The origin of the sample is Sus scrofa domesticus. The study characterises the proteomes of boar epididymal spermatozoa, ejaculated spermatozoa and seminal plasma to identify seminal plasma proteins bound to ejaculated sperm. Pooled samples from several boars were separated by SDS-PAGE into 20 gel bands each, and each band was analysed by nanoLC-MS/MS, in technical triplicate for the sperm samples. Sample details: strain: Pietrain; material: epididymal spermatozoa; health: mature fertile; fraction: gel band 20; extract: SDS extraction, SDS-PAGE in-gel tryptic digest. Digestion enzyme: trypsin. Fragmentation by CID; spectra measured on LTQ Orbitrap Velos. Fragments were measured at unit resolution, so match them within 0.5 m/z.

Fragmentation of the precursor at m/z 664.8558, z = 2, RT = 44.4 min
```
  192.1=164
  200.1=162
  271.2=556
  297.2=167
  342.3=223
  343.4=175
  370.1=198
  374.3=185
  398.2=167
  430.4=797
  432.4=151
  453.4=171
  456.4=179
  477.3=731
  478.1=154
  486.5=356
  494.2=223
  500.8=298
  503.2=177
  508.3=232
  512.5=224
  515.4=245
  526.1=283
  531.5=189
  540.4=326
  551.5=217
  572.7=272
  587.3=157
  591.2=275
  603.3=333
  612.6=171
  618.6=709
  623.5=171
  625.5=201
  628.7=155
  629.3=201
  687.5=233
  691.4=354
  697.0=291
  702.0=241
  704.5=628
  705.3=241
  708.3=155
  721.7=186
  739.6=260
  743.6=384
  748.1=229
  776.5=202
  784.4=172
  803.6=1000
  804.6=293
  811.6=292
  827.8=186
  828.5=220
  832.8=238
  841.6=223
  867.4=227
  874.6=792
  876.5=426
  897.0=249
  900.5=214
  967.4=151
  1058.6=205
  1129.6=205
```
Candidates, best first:
* AQAALAVNIC(cam)AAR | very strong, 99%
Precursor error: -4.5 ppm | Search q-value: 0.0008 | Observed mass: 1327.697 Da | Order taken from the database: A1-Q2, C10-R13
Peak labels:
* 803.6 = y7
* 874.6 = y8
* 477.3 = y4
* 704.5 = y6
* 271.2 = b3
* 804.6 = y7+i
* 739.6 = b8
* 705.3 = y6+i
* 508.3 = b6-H2O
* 342.3 = b4
* 1058.6 = y10
* 1129.6 = y11
* 625.5 = b7
* 200.1 = b2
* 478.1 = y4+i